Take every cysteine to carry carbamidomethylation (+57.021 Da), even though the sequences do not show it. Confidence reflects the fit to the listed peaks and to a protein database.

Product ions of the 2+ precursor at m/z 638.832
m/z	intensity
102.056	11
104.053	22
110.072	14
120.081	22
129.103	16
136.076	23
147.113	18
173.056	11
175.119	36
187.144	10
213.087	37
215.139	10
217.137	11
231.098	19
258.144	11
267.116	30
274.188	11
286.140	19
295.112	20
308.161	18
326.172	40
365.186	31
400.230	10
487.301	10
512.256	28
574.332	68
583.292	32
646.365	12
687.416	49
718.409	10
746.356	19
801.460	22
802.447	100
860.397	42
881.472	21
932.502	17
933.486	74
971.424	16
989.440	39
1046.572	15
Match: ETIMN[Deamidated]LSNVVR
How sure: 0.99
Chemical formula: C53H93N15O19S
Calculated monoisotopic mass: 1275.6493 Da
Intensity explained: 50%
Order not shown by the fragments: E1-T2, N8-V9
Assigned peaks:
102.056 a1+
104.053 imm. M
175.119 y1+
187.144 int(TI-CO)
213.087 b2-H2O+
215.139 int(TI)
231.098 b2+
274.188 y2+
326.172 b3-H2O+
487.301 y4+
574.332 y5+
687.416 y6+
802.447 y7+
933.486 y8+
1046.572 y9+

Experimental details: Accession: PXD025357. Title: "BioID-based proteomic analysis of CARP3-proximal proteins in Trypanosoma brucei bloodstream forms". The sample derives from Trypanosoma brucei. Protein digestion was performed with trypsin. The peptides were measured on Q Exactive. Fragment peaks have been charge-reduced to 1+ wherever their charge could be determined.